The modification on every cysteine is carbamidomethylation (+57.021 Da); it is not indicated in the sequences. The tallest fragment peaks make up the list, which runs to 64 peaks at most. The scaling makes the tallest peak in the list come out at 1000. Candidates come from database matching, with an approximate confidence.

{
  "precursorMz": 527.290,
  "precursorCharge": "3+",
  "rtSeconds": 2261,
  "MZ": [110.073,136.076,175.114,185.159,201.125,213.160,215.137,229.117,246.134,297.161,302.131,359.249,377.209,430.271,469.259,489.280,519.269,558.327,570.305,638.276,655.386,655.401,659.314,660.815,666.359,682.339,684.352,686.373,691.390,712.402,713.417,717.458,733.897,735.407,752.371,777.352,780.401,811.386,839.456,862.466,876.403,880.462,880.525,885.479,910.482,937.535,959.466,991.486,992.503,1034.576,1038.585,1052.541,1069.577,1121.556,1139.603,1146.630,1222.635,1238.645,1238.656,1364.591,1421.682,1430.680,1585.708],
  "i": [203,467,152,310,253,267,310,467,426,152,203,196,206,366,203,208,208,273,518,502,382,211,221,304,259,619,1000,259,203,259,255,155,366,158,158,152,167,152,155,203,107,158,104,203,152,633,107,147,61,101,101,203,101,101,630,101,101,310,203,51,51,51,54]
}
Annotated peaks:
- Imm-Y, 136.076
- b2, 213.160
- y3, 377.209
- y10²⁺, 570.305
- b7-H2O, 682.339
- y12²⁺, 684.352
- y6, 717.458
- y13²⁺, 733.897
- y7, 880.525
- y8, 937.535
- y9-H2O, 1034.576
- y10, 1139.603
- y11, 1238.656
Leading candidate: IVEVSDGYKIVTEK
Est. probability: 0.99
Modifications: none
Calculated monoisotopic mass: 1578.8505 Da
Bond coverage: 8 of 13
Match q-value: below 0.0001
Neutral mass: 1578.848 Da

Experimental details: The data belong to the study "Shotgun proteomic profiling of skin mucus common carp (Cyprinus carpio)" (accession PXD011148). The sample under study is from Cyprinus carpio. Conditions of this sample: material: skin mucus; treatment: Ichthyophthirius multifiliis exposure by cohabitation; time: 9 days post-exposure; group: exposed 9 days. Cleavage enzyme: trypsin. The instrument used was TripleTOF 5600.